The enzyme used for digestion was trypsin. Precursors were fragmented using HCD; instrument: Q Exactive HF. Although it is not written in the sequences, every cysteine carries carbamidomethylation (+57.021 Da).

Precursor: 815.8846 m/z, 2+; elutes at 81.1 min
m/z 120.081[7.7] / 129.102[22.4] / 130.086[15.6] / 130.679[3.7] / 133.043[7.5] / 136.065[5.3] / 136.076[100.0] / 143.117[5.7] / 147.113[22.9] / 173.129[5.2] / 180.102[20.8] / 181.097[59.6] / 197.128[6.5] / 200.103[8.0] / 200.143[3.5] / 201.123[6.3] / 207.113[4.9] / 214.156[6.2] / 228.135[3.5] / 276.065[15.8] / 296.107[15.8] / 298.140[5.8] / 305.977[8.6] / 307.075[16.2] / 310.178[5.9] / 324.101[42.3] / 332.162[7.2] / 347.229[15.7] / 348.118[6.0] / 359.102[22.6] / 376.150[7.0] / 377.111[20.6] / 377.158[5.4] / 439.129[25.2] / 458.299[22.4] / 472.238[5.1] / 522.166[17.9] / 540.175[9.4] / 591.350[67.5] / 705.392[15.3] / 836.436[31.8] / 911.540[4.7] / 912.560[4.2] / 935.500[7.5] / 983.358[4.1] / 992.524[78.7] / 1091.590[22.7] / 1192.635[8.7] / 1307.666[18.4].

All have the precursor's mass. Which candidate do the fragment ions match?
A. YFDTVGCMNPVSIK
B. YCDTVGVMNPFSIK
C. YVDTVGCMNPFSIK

Selected: B, YCDTVGVMNPFSIK. The matched b and y ions number 2 for A, 13 for B and 5 for C.

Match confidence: high, 99%
Assignments: 120.081 is imm. F | 129.102 is y_1-H2O | 130.086 is y_1-NH3 | 133.043 is imm. C(cam) | 136.076 is imm. Y | 147.113 is y_1 | 173.129 is int(TV-CO) | 201.123 is int(TV) | 276.065 is int(CD) | 296.107 is a_2 | 324.101 is b_2 | 332.162 is int(PFS) | 347.229 is y_3 | 359.102 is int(CDT-H2O) | 377.111 is int(CDT) | 439.129 is b_3 | 522.166 is b_4-H2O | 540.175 is b_4 | 591.350 is y_5 | 705.392 is y_6 | 836.436 is y_7 | 935.500 is y_8 | 992.524 is y_9 | 1091.590 is y_10 | 1192.635 is y_11 | 1307.666 is y_12